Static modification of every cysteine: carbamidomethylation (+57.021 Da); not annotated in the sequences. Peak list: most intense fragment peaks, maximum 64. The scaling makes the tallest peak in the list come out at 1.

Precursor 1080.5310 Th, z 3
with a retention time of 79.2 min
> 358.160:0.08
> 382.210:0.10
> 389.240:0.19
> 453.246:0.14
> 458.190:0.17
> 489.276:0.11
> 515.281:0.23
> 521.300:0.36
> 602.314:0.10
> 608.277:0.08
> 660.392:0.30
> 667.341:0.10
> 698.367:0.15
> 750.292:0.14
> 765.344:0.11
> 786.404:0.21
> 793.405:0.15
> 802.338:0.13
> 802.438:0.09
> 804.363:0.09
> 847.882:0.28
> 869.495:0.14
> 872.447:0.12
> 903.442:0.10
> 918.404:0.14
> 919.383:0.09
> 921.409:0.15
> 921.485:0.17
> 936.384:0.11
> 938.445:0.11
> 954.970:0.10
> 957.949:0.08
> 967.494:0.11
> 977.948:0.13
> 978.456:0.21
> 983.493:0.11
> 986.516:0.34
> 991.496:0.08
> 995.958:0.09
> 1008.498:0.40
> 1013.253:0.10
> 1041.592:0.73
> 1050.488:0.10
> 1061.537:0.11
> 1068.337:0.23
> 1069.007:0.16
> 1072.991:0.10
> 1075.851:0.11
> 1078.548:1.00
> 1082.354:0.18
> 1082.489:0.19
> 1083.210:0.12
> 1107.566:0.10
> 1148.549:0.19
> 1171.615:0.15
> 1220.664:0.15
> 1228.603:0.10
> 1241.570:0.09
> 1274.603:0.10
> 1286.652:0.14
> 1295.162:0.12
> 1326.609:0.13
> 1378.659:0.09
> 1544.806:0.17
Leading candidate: LPSPDYLSICQCLM[+15.9949]FLDEPQGVASILEK
Confidence: 60%
Also possible: other (40%)
Precursor neutral mass: 3238.571 Da
Matched peaks:
- int LDE, 358.160
- int PQGV, 382.210
- y3+, 389.240
- int PQGVA, 453.246
- y10++, 521.300
- y6+, 660.392
- b7+, 786.404
- y17++, 983.493
- b9+, 986.516
- y10+, 1041.592
- b11+, 1274.603

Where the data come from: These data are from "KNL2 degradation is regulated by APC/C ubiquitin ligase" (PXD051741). The sample analysed here came from Arabidopsis thaliana. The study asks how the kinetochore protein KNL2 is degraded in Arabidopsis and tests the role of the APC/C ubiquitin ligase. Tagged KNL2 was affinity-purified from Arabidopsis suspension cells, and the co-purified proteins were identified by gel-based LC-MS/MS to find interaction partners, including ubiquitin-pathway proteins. Digestion enzyme: trypsin. Tandem mass spectra were obtained on maXis.